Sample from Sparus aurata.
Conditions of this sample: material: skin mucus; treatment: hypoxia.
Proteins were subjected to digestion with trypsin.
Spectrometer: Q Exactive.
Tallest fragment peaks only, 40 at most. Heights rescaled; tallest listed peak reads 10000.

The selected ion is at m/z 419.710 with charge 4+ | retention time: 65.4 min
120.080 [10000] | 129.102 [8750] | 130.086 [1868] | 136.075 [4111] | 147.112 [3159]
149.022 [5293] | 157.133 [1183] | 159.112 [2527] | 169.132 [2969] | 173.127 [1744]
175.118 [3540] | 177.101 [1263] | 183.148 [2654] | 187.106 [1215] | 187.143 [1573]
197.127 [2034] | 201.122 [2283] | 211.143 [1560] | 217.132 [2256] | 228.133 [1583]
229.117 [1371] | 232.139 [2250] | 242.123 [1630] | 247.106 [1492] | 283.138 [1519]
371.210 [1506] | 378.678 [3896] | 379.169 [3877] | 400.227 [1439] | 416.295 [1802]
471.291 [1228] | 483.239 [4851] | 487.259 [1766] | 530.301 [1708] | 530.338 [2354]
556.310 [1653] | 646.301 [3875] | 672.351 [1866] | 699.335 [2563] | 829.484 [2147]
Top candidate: IKLDSDMVQYGGHGR 0.90
Mods: none | Chemical formula: C71H114N22O23S | Share of listed intensity explained: 27% | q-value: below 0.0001 | Species: Sparus aurata
Assignments:
  175.118 y1
  232.139 y2
  483.239 y5
  242.123 y5++
  646.301 y6
  672.351 b6
  379.169 y7-NH3++
  169.132 b3-H2O++
  136.075 imm Y